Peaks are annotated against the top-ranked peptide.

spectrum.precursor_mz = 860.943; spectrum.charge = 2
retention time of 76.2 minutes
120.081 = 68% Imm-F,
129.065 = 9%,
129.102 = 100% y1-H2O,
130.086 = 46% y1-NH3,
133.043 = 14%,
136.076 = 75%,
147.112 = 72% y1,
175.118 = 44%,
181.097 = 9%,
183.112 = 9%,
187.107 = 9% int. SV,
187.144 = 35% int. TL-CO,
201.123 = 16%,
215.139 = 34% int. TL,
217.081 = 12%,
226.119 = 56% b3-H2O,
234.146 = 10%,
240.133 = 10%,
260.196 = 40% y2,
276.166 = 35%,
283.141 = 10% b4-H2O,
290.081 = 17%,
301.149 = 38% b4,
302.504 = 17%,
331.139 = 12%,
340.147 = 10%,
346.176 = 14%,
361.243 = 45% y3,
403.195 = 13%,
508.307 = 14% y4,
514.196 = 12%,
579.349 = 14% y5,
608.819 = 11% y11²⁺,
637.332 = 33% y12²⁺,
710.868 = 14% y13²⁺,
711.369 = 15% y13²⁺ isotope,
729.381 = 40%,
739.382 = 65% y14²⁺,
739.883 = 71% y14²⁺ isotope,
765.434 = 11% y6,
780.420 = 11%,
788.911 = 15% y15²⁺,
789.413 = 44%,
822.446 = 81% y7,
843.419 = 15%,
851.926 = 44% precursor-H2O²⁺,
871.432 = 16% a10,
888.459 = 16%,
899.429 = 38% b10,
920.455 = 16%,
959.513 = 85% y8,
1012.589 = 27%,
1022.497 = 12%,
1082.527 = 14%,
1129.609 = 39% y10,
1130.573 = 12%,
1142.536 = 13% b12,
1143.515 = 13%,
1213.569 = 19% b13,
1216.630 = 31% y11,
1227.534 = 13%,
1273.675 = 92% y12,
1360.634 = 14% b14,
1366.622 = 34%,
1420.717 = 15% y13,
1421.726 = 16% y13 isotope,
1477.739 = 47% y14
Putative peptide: GSVGFGSGLHGWAFTLK - almost certain
Calculated monoisotopic mass: 1719.8733 Da
Intensity explained: 69%
Backbone bonds with an ion: 14 of 16
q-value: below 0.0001
Protein: Tr-type G domain-containing protein (A0A7M7G7I0)

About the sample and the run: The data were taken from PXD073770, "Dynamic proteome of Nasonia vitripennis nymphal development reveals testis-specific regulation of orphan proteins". The sample was taken from Nasonia vitripennis. The digest was prepared with trypsin. These spectra were measured on Q Exactive HF.